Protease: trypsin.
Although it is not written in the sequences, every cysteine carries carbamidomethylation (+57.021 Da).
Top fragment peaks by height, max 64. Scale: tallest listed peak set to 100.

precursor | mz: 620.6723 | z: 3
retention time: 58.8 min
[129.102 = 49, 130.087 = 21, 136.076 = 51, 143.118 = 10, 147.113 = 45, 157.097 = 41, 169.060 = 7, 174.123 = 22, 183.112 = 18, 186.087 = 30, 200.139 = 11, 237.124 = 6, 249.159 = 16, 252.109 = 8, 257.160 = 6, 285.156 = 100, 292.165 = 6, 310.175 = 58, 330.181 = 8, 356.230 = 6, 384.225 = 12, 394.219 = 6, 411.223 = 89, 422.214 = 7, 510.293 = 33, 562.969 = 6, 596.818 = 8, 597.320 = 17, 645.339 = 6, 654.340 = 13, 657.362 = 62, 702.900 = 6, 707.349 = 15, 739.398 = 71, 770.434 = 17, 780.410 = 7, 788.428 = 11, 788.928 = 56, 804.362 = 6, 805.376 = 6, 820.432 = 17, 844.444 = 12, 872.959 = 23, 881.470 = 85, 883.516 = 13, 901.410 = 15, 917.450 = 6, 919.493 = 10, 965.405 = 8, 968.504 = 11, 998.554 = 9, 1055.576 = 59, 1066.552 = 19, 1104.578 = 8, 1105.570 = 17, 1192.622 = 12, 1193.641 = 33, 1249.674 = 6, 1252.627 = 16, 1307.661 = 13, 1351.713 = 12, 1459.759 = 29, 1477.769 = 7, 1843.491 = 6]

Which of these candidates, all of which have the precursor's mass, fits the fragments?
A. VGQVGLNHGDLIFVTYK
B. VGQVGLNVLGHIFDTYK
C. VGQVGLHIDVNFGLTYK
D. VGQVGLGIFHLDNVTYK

A, namely VGQVGLNHGDLIFVTYK. Matched ions (b and y): 13 for A, 9 for B, 8 for C and 9 for D.

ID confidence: almost certain
Fragment assignments: 147.113 is y1, 310.175 is y2, 411.223 is y3, 510.293 is y4, 657.362 is y5, 998.554 is y8, 1055.576 is y9, 1192.622 is y10, 596.818 is y10^2, 788.428 is y14^2, 157.097 is b2, 285.156 is b3, 384.225 is b4, 130.087 is y1-NH3, 292.165 is y2-H2O, 1459.759 is y13-NH3, 844.444 is b9-H2O, 129.102 is a2, 257.160 is a3, 356.230 is a4, 186.087 is internal-GQ, 252.109 is internal-NH, 422.214 is internal-GLNH, 136.076 is Y immonium